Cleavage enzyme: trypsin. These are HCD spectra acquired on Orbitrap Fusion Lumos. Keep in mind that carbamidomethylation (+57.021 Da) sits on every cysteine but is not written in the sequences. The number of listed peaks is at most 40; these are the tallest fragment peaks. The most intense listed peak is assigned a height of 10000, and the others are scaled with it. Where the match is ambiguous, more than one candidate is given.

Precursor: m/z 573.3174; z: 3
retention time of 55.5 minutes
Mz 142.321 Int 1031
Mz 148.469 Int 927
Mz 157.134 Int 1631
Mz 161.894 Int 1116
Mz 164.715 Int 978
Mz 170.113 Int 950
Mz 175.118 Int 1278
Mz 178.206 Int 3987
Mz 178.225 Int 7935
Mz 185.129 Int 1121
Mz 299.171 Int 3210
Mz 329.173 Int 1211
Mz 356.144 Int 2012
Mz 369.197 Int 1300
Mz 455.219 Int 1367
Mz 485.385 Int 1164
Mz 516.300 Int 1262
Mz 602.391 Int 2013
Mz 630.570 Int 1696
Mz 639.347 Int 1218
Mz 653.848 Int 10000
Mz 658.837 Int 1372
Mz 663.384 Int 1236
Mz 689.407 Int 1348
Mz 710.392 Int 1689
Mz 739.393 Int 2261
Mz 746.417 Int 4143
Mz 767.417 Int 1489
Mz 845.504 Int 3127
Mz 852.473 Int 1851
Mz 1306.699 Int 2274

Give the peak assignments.
175.118 → y1 +R
369.197 → y3 +GH
739.393 → y5 +QK(gg)
852.473 → y6 +I
1306.699 → y10
653.848 → y10^2
710.392 → y11^2 +L
767.417 → y12^2 +N
185.129 → b2 +LA
299.171 → b3 +N
157.134 → a2
356.144 → int PEE

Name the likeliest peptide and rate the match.
- LANLPEEVIQK(gg)GHR, 99%